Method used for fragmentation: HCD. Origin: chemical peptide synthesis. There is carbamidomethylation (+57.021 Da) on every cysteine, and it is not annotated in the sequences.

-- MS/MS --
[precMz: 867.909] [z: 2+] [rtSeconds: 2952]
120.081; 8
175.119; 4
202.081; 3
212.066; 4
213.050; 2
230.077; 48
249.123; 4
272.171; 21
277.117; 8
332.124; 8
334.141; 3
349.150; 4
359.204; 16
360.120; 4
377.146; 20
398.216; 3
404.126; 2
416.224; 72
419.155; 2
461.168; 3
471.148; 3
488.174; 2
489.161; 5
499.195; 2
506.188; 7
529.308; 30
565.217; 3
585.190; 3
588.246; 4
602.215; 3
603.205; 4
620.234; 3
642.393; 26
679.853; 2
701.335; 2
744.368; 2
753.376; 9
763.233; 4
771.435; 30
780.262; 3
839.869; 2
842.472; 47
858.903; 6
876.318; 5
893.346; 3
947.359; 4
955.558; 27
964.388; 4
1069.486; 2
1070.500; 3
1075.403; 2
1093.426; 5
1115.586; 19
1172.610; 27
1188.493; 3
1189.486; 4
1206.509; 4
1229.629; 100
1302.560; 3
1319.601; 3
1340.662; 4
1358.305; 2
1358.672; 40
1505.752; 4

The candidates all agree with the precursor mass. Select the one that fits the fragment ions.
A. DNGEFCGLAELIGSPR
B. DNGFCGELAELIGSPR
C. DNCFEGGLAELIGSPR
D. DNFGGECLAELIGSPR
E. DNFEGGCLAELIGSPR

It is E, DNFEGGCLAELIGSPR. The counts of b and y ions that match are 19 for A, 18 for B, 18 for C, 23 for D and 25 for E.

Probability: 0.99
Identified fragments:
mz,ion
175.119,y1
272.171,y2
359.204,y3
416.224,y4
529.308,y5
642.393,y6
771.435,y7
842.472,y8
955.558,y9
1115.586,y10
1172.610,y11
1229.629,y12
1358.672,y13
1505.752,y14
753.376,y14^2+
230.077,b2
377.146,b3
506.188,b4
620.234,b6
780.262,b7
893.346,b8
964.388,b9
1093.426,b10
1206.509,b11
1319.601,b12
398.216,y4-H2O
1340.662,y13-H2O
744.368,y14-H2O^2+
212.066,b2-H2O
213.050,b2-NH3
360.120,b3-NH3
488.174,b4-H2O
489.161,b4-NH3
602.215,b6-H2O
603.205,b6-NH3
763.233,b7-NH3
876.318,b8-NH3
947.359,b9-NH3
1188.493,b11-H2O
1189.486,b11-NH3
1302.560,b12-NH3
202.081,a2
349.150,a3
858.903,parent-H2O^2+
249.123,internal FE-CO
277.117,internal FE
334.141,internal FEG
404.126,internal EGGC
120.081,imm(F)